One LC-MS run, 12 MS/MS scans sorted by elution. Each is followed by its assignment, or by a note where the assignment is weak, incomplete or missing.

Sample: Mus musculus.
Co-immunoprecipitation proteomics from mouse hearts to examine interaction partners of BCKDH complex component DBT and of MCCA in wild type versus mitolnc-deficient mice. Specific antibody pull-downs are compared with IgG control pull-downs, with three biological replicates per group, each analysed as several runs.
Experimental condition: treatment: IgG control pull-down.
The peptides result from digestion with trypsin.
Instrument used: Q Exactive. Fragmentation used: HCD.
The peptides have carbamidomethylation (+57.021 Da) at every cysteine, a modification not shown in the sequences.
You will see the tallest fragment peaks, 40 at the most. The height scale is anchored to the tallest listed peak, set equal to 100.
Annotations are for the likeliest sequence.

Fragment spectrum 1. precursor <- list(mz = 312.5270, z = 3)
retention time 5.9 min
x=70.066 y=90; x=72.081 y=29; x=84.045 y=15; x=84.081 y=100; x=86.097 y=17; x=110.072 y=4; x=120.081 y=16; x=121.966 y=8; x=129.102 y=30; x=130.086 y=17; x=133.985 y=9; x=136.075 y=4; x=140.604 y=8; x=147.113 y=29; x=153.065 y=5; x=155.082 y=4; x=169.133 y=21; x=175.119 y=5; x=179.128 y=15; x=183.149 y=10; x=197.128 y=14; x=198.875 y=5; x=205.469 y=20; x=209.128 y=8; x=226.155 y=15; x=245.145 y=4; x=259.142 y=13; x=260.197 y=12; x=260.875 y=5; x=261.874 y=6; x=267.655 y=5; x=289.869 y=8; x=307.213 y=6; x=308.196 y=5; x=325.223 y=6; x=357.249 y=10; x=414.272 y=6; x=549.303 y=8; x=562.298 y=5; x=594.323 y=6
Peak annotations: imm(P) = 70.066, imm(V) = 72.081, imm(Q-17) = 84.045, imm(K-17) = 84.081, imm(L/I) = 86.097, y1-18 = 129.102, y1-17 = 130.086, y1 = 147.113, int. GP = 155.082, int. PV-28 = 169.133, y3^2 = 179.128, int. PV = 197.128, b2-17 = 209.128, b2 = 226.155, y2 = 260.197, b3-18 = 307.213, b3-17 = 308.196, b3 = 325.223, y3 = 357.249, y4 = 414.272, b6-17 = 562.298, y6-17 = 594.323
Proposed sequence: KPVQS(-h2o)GPLK - 85%

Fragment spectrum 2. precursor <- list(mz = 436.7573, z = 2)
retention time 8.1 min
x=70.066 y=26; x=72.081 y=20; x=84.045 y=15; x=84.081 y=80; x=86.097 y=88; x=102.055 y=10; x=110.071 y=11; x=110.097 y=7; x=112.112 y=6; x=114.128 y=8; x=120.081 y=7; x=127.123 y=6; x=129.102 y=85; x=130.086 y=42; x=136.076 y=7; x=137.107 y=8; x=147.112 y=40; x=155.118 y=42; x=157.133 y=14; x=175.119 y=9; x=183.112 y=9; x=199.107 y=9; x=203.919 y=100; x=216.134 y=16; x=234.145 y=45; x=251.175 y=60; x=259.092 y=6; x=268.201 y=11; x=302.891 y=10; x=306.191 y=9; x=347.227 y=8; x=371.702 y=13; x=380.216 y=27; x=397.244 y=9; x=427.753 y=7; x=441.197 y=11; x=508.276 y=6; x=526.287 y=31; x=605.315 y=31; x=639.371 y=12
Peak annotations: imm(E-18) = 84.045, imm(K-17) = 84.081, imm(L/I) = 86.097, imm(E) = 102.055, a1 = 112.112, y1-18 = 129.102, y1-17 = 130.086, y1 = 147.112, y2-18 = 216.134, y2 = 234.145, b2-17 = 251.175, int. EE = 259.092, b2 = 268.201, y3 = 347.227, b3-17 = 380.216, b3 = 397.244, precursor-18^2 = 427.753, b4-18 = 508.276, b4 = 526.287, y5 = 605.315, b5 = 639.371
Proposed sequence: (+26)-LKEEISK - 90%

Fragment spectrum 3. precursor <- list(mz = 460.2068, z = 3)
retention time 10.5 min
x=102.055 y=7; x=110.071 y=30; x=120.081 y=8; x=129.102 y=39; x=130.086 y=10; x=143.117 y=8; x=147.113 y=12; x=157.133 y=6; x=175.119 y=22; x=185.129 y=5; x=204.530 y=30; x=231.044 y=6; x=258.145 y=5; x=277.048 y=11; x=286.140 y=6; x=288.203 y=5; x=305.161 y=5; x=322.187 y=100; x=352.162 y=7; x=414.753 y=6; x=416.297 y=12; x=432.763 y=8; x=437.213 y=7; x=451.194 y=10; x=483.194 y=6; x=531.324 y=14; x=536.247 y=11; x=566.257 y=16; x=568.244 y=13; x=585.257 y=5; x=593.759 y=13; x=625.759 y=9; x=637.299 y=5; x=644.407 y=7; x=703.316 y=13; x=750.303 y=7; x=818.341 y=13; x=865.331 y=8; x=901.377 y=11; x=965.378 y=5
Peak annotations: imm(E) = 102.055, imm(H) = 110.071, imm(F) = 120.081, y1 = 175.119, int. N(deam)GL = 286.140, y2-17 = 305.161, y2 = 322.187, y5^2 = 352.162, y3 = 437.213, y7-64^2 = 451.194, y7^2 = 483.194, y9-64^2 = 536.247, y4 = 566.257, y9^2 = 568.244, y10-64^2 = 593.759, y10^2 = 625.759, y5 = 703.316, y6 = 818.341, y7-64 = 901.377, y7 = 965.378
Proposed sequence: KN(deam)GLM(ox)DHEDFR - 99%

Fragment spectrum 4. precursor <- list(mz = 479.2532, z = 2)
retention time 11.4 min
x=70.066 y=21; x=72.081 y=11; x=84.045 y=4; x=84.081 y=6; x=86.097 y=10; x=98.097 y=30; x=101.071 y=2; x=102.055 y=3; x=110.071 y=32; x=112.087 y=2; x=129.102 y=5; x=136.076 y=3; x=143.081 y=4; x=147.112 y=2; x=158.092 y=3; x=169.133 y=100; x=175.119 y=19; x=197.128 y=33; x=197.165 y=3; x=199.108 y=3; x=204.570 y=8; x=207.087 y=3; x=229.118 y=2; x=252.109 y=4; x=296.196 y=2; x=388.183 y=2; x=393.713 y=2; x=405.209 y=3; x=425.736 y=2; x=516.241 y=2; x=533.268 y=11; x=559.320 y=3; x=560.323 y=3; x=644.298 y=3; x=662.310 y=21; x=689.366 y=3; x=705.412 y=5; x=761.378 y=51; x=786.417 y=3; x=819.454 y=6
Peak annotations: a1 = 70.066, imm(V) = 72.081, imm(E-18) = 84.045, imm(Q) = 101.071, imm(E) = 102.055, imm(R-17) = 112.087, y1-17 = 158.092, a2 = 169.133, y1 = 175.119, b2 = 197.128, int. VE = 229.118, b3 = 296.196, y3-17 = 388.183, y3 = 405.209, y4-17 = 516.241, y4 = 533.268, y5-18 = 644.298, y5 = 662.310, y6 = 761.378
Proposed sequence: (+26)-AVVEQTER - 85%

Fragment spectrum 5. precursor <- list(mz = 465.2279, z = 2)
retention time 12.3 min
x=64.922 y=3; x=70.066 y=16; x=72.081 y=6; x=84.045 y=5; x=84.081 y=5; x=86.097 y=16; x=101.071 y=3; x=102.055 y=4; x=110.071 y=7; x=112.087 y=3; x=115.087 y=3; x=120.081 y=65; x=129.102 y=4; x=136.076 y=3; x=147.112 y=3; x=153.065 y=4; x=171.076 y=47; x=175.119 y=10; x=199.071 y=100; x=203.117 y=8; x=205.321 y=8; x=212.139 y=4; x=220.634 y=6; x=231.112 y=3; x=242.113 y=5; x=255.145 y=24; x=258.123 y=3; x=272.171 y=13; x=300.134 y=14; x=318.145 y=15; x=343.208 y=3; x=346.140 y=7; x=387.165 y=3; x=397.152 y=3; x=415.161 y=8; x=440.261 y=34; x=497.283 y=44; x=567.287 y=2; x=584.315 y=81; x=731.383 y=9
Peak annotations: imm(P) = 70.066, imm(R-17) = 112.087, imm(F) = 120.081, a2 = 171.076, y1 = 175.119, b2 = 199.071, y4^2 = 220.634, int. SGP = 242.113, y2-17 = 255.145, y2 = 272.171, a3 = 318.145, y3 = 343.208, b3 = 346.140, b4-18 = 415.161, y4 = 440.261, y5 = 497.283, y6-17 = 567.287, y6 = 584.315, y7 = 731.383
Proposed sequence: (+26)-DGFSGPAPR - 85%

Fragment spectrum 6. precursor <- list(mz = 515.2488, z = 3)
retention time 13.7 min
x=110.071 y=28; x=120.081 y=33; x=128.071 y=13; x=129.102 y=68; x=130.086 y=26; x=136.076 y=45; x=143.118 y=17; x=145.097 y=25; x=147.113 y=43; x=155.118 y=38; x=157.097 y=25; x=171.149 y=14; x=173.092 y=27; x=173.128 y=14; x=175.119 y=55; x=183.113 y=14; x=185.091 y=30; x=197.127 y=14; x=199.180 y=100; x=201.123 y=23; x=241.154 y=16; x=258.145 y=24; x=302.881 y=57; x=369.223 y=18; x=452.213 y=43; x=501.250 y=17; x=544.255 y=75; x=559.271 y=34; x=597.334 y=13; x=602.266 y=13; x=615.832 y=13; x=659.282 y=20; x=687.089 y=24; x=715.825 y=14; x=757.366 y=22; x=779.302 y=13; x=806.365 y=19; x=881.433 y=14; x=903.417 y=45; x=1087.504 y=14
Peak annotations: y1-18 = 129.102, y1-17 = 130.086, y1 = 147.113, a2 = 199.180, y2-18 = 258.145, y8^2 = 452.213, y10^2 = 544.255, y12^2 = 659.282, y13^2 = 715.825, y7 = 806.365, y8 = 903.417, y10 = 1087.504
Proposed sequence: ILDDPSPPQPGEEK, carrying a sodium ion in place of a proton (+21.982 Da) at an undetermined site - 40%

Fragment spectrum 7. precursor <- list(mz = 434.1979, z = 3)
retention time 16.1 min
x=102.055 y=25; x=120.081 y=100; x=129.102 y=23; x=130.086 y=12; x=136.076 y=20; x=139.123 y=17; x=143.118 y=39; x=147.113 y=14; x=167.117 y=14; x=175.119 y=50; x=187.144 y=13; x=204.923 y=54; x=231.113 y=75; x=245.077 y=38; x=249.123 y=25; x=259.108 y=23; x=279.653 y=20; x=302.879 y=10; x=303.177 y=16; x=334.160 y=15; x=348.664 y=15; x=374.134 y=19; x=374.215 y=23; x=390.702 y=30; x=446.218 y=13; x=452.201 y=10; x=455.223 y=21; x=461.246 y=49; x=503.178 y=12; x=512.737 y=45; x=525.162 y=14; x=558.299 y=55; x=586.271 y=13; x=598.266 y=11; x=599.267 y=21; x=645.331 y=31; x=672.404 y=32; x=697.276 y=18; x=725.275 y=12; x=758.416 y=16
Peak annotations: a1 = 102.055, imm(F) = 120.081, y1 = 175.119, a2 = 249.123, b2-18 = 259.108, y5^2 = 279.653, y2 = 303.177, y3 = 374.215, y4 = 461.246, y9^2 = 512.737, b4-18 = 525.162, y5 = 558.299, y10^2 = 586.271, y6 = 645.331, b6-18 = 725.275, y7 = 758.416
Proposed sequence: EFDELSPSAQR and a sodium ion in place of a proton (+21.982 Da), position not fixed by the fragments - 90%

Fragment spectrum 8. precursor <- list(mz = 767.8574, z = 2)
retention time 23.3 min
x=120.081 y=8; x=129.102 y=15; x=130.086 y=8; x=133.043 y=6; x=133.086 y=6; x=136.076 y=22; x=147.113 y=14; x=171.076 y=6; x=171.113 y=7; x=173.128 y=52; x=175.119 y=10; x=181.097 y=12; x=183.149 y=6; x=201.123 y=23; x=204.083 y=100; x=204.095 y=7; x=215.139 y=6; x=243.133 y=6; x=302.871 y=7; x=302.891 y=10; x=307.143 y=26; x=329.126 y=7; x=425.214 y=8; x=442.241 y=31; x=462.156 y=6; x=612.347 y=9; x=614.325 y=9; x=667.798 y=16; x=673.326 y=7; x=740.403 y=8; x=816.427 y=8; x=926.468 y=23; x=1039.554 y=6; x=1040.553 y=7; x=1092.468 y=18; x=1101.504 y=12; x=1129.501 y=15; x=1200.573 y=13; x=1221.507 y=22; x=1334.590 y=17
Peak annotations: y1-18 = 129.102, y1-17 = 130.086, imm(C(cam)) = 133.043, imm(Y) = 136.076, y1 = 147.113, a2 = 173.128, b2 = 201.123, y2 = 307.143, y11^2 = 667.798, y9 = 1092.468, a10 = 1101.504, b10 = 1129.501, y10 = 1221.507, y11 = 1334.590
Proposed sequence: SILEGSDEYLVCK plus a sodium ion in place of a proton (+21.982 Da), site not determined - 90%

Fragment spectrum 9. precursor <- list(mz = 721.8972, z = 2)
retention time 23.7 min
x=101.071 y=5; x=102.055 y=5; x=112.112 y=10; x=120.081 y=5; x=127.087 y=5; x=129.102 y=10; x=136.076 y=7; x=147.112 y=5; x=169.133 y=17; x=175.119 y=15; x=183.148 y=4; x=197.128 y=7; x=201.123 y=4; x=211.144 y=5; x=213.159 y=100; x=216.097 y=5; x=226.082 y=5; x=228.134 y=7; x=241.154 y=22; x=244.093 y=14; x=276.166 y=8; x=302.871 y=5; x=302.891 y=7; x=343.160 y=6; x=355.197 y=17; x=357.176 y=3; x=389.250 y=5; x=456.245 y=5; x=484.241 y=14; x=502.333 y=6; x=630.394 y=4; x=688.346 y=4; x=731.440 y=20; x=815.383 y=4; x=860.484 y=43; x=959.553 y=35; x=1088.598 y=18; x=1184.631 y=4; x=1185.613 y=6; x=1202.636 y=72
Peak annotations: imm(Q) = 101.071, imm(E) = 102.055, y1 = 175.119, a2 = 213.159, int. NE-28 = 216.097, int. NE-18 = 226.082, int. IN = 228.134, b2 = 241.154, int. NE = 244.093, y2 = 276.166, int. NEV = 343.160, b3 = 355.197, int. INE = 357.176, y3 = 389.250, a4 = 456.245, b4 = 484.241, y4 = 502.333, y5 = 630.394, y6 = 731.440, y7 = 860.484, y8 = 959.553, y9 = 1088.598, y10-18 = 1184.631, y10-17 = 1185.613, y10 = 1202.636
Proposed sequence: (+26)-TINEVETQILTR - 55%

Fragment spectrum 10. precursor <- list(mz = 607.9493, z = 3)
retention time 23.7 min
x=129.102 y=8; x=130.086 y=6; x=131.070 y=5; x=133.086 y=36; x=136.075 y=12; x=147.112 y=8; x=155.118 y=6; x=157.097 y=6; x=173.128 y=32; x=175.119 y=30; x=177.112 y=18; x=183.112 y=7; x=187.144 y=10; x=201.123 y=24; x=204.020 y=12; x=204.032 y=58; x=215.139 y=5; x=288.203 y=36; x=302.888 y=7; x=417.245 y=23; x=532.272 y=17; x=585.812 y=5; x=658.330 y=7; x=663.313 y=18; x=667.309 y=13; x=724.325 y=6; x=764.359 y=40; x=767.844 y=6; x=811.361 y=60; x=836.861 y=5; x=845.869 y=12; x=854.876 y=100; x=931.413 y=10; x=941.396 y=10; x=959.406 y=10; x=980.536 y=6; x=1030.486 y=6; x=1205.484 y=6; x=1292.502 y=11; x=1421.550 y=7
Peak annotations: none made
Proposed sequence: none found

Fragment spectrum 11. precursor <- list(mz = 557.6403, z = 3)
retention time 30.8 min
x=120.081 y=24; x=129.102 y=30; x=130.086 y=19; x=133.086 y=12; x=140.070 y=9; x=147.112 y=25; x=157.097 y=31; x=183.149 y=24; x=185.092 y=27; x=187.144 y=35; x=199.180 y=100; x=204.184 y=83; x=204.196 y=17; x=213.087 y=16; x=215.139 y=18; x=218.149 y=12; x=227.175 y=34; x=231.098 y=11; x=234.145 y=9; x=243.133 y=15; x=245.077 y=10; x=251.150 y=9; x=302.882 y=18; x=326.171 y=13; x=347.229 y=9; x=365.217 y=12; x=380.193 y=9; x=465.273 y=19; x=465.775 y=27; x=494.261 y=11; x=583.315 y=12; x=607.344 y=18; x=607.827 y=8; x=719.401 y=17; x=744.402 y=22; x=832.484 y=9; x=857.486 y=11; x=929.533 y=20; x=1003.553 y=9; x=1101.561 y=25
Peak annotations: imm(F) = 120.081, y1-18 = 129.102, y1-17 = 130.086, y1 = 147.112, a2 = 199.180, y2 = 218.149, b2 = 227.175, y3 = 365.217, int. Q(deam)LH = 380.193, y4 = 494.261, y5 = 607.344, y10^2 = 607.827, y6 = 744.402, y7 = 857.486, y9 = 1101.561
Proposed sequence: LLETIDQ(deam)LHLEFAK - 95%

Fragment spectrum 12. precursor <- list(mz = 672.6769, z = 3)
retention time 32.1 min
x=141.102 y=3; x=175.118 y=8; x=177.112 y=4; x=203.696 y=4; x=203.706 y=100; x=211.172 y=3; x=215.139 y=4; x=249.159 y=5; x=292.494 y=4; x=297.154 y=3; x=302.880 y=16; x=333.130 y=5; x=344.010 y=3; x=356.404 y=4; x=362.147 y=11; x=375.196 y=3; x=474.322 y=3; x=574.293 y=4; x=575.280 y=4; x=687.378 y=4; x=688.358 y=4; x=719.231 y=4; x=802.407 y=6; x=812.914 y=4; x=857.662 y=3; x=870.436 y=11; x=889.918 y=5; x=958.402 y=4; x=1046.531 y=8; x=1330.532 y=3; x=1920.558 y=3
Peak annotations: y1 = 175.118, y3 = 375.196, y5 = 575.280, y6 = 688.358, y7 = 802.407, y9 = 1046.531
Proposed sequence: IAPLEEGM(ox)LPFNLAEAQ(deam)R - 75% or IAPLEEGM(ox)LPFN(deam)LAEAQR - 10%
Positional isomers that this scan does not fully resolve.